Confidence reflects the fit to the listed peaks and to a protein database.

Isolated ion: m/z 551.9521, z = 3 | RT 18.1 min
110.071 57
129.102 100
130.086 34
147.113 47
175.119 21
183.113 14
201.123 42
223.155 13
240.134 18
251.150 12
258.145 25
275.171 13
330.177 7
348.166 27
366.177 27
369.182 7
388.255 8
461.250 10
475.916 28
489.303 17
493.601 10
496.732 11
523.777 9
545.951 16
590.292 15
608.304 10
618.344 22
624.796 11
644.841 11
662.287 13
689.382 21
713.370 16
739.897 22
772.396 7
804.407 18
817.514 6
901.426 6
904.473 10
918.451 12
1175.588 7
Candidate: EVHIEKNDAETLQK [99%]
Formula: C70H116N20O26 | Theoretical neutral mass: 1652.8370 Da | Explained intensity: 84% | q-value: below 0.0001 | Observed mass: 1652.834 Da | Stretches of unproven order: E1-V2
Annotation: 110.071 -> Imm-H, 129.102 -> y1-H2O, 130.086 -> y1-NH3, 147.113 -> y1, 201.123 -> a2, 223.155 -> internal HI-CO, 240.134 -> b4++, 251.150 -> internal HI, 258.145 -> y2-NH3, 275.171 -> y2, 348.166 -> b3-H2O, 366.177 -> b3, 388.255 -> y3, 461.250 -> b4-H2O, 475.916 -> y12+++, 489.303 -> y4, 523.777 -> y9++, 545.951 -> prec-H2O+++, 590.292 -> b5-H2O, 608.304 -> b5, 618.344 -> y5, 624.796 -> b11-H2O++, 644.841 -> y11++, 689.382 -> y6, 713.370 -> y12++, 804.407 -> y7, 901.426 -> y8-NH3, 918.451 -> y8, 1175.588 -> y10

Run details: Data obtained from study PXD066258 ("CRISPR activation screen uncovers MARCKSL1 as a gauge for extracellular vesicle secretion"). The sample was taken from Homo sapiens. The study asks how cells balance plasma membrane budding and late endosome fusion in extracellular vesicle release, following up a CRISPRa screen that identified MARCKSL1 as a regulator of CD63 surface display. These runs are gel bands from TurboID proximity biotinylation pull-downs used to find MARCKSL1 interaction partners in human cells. Proteins were digested with trypsin. The peptide ions were fragmented by HCD.